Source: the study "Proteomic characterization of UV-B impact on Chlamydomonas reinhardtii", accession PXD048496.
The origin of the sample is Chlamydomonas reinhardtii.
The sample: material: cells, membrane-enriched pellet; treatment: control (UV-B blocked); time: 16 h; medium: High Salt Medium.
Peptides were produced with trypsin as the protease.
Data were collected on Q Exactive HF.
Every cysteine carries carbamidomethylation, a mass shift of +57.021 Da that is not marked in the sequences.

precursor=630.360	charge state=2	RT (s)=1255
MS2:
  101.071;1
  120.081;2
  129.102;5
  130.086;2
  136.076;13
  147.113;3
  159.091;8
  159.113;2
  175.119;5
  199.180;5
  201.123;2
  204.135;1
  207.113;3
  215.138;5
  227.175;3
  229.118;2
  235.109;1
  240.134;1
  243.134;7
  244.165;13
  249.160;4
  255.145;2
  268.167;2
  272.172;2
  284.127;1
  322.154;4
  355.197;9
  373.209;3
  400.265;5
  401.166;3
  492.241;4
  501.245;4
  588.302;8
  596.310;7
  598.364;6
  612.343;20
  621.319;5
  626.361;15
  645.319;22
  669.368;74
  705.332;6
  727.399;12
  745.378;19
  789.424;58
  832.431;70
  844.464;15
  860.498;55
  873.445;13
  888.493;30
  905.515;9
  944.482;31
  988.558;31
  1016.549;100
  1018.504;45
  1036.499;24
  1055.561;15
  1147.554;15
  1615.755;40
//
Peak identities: 147.11 y1, 244.17 y2, 626.36 b6, 789.42 b7, 888.49 b8, 1016.55 b9, 129.10 y1-H2O, 130.09 y1-NH3, 355.20 y3-NH3, 255.15 b5-H2O(2+), 598.36 a6, 860.50 a8, 988.56 a9, 101.07 imm. Q, 136.08 imm. Y
Likeliest peptide: (+27.99)-RAITGVYVQPK
Probability: 20%
Also possible: RAIT(+27.99)GVYVQPK (prob. 10%); other (prob. 70%)
The peaks do not settle the modification site.
Precursor neutral mass: 1258.705 Da